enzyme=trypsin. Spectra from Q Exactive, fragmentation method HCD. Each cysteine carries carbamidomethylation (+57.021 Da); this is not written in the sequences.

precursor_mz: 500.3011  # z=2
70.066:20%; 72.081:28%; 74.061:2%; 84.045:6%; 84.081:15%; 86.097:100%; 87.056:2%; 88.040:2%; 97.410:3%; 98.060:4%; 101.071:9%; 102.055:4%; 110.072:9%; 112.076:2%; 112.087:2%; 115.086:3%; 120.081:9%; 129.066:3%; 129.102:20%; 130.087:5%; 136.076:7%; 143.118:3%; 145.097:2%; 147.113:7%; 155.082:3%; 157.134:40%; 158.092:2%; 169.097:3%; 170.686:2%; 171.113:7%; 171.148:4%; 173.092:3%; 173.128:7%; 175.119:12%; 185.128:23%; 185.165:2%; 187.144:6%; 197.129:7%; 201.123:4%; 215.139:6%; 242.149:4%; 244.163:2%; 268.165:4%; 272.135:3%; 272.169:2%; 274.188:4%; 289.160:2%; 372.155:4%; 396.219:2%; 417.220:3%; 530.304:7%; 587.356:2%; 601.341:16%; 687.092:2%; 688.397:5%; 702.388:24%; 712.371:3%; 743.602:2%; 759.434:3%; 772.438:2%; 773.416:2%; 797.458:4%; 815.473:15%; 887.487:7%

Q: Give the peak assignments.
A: 175.119 (y1 +R) | 289.160 (y2 +N) | 417.220 (y3 +Q) | 530.304 (y4 +I) | 601.341 (y5 +A) | 702.388 (y6 +T) | 815.473 (y7 +L) | 185.128 (b2 +AI) | 158.092 (y1-NH3) | 272.135 (y2-NH3) | 797.458 (y7-H2O) | 157.134 (a2) | 145.097 (internal TA-CO) | 155.082 (internal TA-H2O) | 173.092 (internal TA) | 187.144 (internal LT-CO) | 197.129 (internal LT-H2O) | 215.139 (internal LT) | 242.149 (internal IQ) | 74.061 (imm(T)) | 84.045 (imm(Q-NH3)) | 86.097 (imm(L/I)) | 87.056 (imm(N)) | 101.071 (imm(Q)) | 112.087 (imm(R-NH3))

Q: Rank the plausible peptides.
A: AILTAIQNR (prob. 0.99)

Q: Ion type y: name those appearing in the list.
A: y1, y2, y3, y4, y5, y6 and y7.

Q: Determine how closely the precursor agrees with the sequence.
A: The calculated m/z is 500.3009, so the error is +0.4 ppm.